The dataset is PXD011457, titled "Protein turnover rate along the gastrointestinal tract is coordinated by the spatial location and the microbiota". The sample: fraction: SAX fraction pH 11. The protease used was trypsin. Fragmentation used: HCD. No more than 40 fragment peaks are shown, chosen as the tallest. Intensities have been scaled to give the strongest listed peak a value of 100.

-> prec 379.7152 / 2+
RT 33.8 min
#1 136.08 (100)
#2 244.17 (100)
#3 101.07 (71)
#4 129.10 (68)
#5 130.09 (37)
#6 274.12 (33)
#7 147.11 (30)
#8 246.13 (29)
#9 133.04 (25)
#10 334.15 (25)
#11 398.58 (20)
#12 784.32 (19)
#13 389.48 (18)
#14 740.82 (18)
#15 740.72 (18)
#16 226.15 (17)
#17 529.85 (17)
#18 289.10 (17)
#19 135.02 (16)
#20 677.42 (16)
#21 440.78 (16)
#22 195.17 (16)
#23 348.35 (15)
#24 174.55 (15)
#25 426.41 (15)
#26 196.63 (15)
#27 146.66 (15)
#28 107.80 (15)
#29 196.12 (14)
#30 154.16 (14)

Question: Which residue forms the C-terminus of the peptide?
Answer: Lysine, written K.

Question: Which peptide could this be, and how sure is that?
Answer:
1. KPSMAPK: 0.85

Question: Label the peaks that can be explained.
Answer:
m/z 129.10: y1-H2O
m/z 130.09: y1-NH3
m/z 147.11: y1
m/z 226.15: b2
m/z 244.17: y2

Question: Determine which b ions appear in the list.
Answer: b2.

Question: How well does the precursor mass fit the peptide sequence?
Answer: The expected m/z is 379.7151, making the error +0.3 ppm.

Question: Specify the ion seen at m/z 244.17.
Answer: That peak, m/z 244.17, is y2: the last 2 residues (PK), charge 1+.

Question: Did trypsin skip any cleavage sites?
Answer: Missed sites: 0.